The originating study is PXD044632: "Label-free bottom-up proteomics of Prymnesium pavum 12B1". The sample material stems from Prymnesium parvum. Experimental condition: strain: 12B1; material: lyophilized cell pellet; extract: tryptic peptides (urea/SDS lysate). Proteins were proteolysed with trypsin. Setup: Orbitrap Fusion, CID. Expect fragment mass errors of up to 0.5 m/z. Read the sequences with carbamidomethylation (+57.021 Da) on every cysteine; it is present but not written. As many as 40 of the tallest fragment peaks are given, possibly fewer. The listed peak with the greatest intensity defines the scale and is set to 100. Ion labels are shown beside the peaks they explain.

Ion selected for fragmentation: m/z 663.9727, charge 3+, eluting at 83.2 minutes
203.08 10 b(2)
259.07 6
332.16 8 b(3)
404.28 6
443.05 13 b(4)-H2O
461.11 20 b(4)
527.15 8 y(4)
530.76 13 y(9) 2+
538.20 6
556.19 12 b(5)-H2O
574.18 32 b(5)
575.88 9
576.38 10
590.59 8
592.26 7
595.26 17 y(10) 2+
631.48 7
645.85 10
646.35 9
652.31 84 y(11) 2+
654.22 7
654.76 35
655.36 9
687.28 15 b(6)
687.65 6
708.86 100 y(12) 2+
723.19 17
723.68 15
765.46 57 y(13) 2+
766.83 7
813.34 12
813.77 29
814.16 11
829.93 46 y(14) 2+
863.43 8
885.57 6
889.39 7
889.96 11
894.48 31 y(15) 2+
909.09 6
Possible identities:
1. SDEELLNESAEFVHTNR (prob. 0.99)
Modified residues: none
Chemical formula: C83H128N24O33
Precursor mass error: -5.7 ppm
Explained intensity: 64%
Source protein: Major facilitator superfamily (MFS) profile domain-containing protein (AB1Y20_004001, A0AB34J8P4)
Organism: Prymnesium parvum